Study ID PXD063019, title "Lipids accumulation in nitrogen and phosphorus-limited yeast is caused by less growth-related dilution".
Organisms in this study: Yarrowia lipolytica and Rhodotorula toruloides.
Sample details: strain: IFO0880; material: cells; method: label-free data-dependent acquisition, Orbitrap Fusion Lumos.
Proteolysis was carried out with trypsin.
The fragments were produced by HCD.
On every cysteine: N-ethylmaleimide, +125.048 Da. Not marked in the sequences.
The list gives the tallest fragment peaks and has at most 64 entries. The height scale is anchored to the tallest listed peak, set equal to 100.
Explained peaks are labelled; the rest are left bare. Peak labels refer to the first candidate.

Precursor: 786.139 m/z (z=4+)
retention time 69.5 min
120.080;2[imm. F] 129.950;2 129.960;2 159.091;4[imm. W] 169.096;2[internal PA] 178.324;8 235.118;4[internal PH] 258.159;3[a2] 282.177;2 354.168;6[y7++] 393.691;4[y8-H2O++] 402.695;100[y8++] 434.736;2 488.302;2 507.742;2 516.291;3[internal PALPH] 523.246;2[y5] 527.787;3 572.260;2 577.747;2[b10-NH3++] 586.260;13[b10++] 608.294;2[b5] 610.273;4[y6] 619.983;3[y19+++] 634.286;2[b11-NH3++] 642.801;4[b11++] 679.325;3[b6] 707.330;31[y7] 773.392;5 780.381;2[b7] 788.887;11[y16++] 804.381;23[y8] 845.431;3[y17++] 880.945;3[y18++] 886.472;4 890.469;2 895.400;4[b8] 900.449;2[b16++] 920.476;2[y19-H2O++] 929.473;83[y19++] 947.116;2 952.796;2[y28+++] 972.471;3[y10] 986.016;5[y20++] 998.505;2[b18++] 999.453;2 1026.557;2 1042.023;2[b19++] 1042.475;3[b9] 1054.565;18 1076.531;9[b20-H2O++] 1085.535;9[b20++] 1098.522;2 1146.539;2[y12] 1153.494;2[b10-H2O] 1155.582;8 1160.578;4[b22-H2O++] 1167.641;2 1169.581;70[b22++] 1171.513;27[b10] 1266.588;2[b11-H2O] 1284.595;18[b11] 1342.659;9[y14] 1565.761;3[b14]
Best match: WVQGHATDFELPALPHPVSSPAPPSSSSSR (firm, 99%)
Molecular formula: C140H209N39O44
Calculated mass: 3140.5316 Da
Explained intensity: 88%
Source protein: BY PROTMAP: gi|472584259|gb|EMS21865.1| arylalkylamine N-acetyltransferase [Rhodosporidium toruloides NP11] gi|647394415|emb|CDR35644.1| RHTO0S01e03950g1_1 [Rhodosporidium toruloides] (FGENESH: predicted gene_10.183, A0A0K3CM13)
Order not shown by the fragments: W1-V2, Q3-H5, P15-H16, P17-V18, P21-A22, S26-R30